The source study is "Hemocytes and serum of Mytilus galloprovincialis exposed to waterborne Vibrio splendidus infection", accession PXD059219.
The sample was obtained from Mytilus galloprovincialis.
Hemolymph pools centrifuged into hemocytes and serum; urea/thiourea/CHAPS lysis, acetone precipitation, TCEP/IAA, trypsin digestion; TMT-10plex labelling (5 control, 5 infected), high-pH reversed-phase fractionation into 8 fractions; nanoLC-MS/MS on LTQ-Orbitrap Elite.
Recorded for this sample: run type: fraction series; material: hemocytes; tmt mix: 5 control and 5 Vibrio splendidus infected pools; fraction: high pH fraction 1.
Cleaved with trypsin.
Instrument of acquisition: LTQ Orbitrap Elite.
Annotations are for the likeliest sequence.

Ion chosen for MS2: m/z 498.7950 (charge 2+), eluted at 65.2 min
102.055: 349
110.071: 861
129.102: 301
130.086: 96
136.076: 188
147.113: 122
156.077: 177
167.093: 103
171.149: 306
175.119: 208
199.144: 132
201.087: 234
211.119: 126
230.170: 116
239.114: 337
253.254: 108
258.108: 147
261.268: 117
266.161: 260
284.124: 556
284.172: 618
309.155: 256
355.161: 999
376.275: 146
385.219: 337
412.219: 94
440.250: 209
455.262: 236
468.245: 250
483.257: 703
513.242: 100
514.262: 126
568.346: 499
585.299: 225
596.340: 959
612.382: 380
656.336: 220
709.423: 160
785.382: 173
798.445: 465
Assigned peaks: [(175.119, "y1 +R"), (612.382, "y5"), (798.445, "y7 +GE"), (199.144, "b2 +VV"), (440.250, "y8-H2O^2"), (171.149, "a2"), (102.055, "imm. E")]
Likeliest peptide: VVGEPVIQR (prob. 0.90)
Modifications: none
Error: -0.9 ppm
Explained intensity: 17%
Backbone bonds with an ion: 3 of 8
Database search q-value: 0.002
Taxon: Mytilus galloprovincialis
Observed mass: 995.575 Da
Residues whose order the peaks leave open: G3-E4, P5-Q8